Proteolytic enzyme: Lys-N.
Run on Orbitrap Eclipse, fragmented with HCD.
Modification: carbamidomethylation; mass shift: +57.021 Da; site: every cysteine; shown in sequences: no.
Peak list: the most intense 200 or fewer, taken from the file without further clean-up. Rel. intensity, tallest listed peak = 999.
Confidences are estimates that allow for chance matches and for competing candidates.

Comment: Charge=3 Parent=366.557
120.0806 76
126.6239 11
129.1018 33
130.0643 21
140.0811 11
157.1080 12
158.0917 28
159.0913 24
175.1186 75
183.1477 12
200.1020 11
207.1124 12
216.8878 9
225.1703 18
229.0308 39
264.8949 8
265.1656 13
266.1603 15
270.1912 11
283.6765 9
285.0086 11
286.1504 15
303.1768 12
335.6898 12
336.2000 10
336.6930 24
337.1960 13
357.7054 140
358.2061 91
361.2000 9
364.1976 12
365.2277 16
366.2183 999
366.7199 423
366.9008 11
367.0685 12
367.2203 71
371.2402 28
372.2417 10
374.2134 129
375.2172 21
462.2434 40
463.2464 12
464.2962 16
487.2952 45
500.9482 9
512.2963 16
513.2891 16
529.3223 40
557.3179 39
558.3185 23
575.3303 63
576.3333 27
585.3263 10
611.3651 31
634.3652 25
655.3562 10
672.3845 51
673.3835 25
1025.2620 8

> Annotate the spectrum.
[(175.1186, "y1 +R"), (303.1768, "y2 +Q"), (374.2134, "y3 +A"), (487.2952, "y4 +I"), (634.3652, "y5 +F"), (266.1603, "b2 +KH"), (464.2962, "b4 +VV"), (611.3651, "b5 +F"), (157.1080, "y1-H2O"), (158.0917, "y1-NH3"), (286.1504, "y2-NH3"), (336.2000, "internal-HVV"), (120.0806, "immonium F"), (375.2172, "y3+i")]

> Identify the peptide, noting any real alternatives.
{"KHVVFIAQR": 0.99}

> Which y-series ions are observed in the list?
y1, y2, y3, y4 and y5.

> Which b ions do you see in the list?
b2, b4 and b5.